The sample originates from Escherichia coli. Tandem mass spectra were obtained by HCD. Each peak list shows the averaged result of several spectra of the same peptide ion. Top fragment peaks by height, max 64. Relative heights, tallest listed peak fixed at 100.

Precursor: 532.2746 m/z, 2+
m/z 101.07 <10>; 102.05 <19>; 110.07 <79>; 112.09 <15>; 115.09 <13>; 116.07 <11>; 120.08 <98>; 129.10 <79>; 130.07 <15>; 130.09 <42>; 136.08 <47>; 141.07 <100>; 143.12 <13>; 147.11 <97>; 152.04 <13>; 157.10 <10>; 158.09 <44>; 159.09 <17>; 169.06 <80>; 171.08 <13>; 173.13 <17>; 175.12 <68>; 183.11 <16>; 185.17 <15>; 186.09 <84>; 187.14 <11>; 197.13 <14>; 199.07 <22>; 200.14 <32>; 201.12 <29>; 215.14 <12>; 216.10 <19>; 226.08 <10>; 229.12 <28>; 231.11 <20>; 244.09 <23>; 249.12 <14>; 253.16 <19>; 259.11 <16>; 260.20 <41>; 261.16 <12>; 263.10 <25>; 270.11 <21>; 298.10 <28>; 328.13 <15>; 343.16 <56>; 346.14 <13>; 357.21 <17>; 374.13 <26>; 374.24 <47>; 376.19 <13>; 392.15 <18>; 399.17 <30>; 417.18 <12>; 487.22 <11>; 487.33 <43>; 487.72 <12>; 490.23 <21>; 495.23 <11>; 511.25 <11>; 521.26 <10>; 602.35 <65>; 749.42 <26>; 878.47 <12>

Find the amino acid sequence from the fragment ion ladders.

The precursor is at m/z 532.2746, its charge is 2+, and its neutral mass is 1062.535 Da.

y series read C-terminus first; origin at water plus a proton (19.018):
y1 147.11: +128.09 = K
y2 260.20: +113.09 = L/I
y3 374.24: +114.04 = N
y4 487.33: +113.09 = L/I
y5 602.35: +115.02 = D
y6 749.42: +147.07 = F
y7 878.47: +129.05 = E
Whole peptide (MH+) minus the last y ion: 185.07 = a gap that could be A + N, or G + Q

Reading, N- to C-terminus: <185.07>EFDLNLK (unresolved stretches are given as masses). Mass does not tell L from I, so L stands for either.

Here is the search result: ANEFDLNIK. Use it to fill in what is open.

AN weighs 185.080, for the gap of 185.07.
Its calculated mass is 1062.535 Da, and the precursor gives 1062.535.

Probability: 99%
Fragment annotation: 102.05 Imm-E; 120.08 Imm-F; 129.10 y1-18; 130.09 y1-17; 147.11 y1; 158.09 a2; 169.06 b2-17; 186.09 b2; 260.20 y2; 298.10 b3-17; 343.16 int(DLN); 357.21 y3-17; 374.13 int(EFD-18); 374.24 y3; 376.19 int(FDL); 392.15 int(EFD); 487.33 y4; 490.23 int(FDLN); 602.35 y5; 749.42 y6; 878.47 y7